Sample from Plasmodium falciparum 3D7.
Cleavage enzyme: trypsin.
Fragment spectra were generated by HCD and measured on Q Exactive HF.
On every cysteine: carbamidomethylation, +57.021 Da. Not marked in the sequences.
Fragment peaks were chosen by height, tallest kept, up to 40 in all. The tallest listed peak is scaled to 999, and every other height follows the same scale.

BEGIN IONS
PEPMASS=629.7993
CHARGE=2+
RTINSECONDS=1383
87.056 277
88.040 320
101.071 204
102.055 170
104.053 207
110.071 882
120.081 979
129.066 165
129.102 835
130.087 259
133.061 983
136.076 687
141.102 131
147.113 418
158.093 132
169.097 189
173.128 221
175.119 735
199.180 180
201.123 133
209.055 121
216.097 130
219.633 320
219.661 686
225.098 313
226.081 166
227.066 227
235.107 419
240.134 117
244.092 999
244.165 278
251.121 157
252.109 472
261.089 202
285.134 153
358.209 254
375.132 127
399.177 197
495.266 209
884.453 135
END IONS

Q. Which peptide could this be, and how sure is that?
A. DQMELFHNPK (confidence 99%)

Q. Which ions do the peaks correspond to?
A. 147.113 = y1+, 244.165 = y2+, 358.209 = y3+, 495.266 = y4+, 884.453 = y7+, 244.092 = b2+, 375.132 = b3+, 129.102 = y1-H2O+, 130.087 = y1-NH3+, 226.081 = b2-H2O+, 227.066 = b2-NH3+, 88.040 = a1+, 216.097 = a2+, 252.109 = int. HN, 261.089 = int. ME, 285.134 = int. FH, 399.177 = int. FHN, 87.056 = immonium N, 101.071 = immonium Q, 102.055 = immonium E, 104.053 = immonium M, 110.071 = immonium H, 120.081 = immonium F

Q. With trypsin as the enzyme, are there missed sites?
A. None were missed.